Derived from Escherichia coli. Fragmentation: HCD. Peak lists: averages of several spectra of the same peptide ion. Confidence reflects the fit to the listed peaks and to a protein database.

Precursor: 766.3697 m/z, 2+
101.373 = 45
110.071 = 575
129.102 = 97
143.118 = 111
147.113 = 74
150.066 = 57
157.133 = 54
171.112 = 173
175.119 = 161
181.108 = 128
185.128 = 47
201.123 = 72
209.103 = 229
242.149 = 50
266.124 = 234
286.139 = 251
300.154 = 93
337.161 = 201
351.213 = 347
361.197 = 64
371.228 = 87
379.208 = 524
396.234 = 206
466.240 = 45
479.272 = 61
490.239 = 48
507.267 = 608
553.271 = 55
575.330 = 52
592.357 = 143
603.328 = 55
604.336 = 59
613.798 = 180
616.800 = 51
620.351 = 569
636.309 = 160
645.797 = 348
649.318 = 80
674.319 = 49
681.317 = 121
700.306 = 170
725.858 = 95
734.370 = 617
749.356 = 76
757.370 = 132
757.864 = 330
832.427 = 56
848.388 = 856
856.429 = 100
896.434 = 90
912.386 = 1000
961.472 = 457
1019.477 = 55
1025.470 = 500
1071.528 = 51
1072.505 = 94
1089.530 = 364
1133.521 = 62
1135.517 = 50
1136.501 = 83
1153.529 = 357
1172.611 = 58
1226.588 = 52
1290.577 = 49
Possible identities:
#1 GIAHQLPDM(ox)SSGFR (prob. 0.99)
Chemical formula: C65H102N20O21S; Monoisotopic mass: 1530.7249 Da; Share of listed intensity explained: 82%; From protein: Cytochrome c-type protein TorC (torC, P33226); Position in protein: 176-189; Species: Escherichia coli
Peak assignments: 175.12 y1, 466.24 y4, 553.27 y5, 700.31 y6, 912.39 y8, 1025.47 y9, 1290.58 y11, 645.80 y11++, 681.32 y12++, 171.11 b2, 242.15 b3, 379.21 b4, 507.27 b5, 620.35 b6, 832.43 b8, 490.24 b9++, 1153.53 b11, 636.31 y6-CH4SO, 848.39 y8-CH4SO, 961.47 y9-CH4SO, 1089.53 y10-CH4SO, 1226.59 y11-CH4SO, 613.80 y11-CH4SO++, 649.32 y12-CH4SO++, 361.20 b4-H2O, 603.33 b6-NH3, 1135.52 b11-H2O, 1136.50 b11-NH3, 143.12 a2, 351.21 a4, 479.27 a5, 592.36 a6, 734.37 precursor-CH4SO++, 757.37 precursor-H2O++, 157.13 internal IA-CO, 181.11 internal AH-CO, 185.13 internal IA, 209.10 internal AH, 266.12 internal HQ, 337.16 internal AHQ, 110.07 immonium H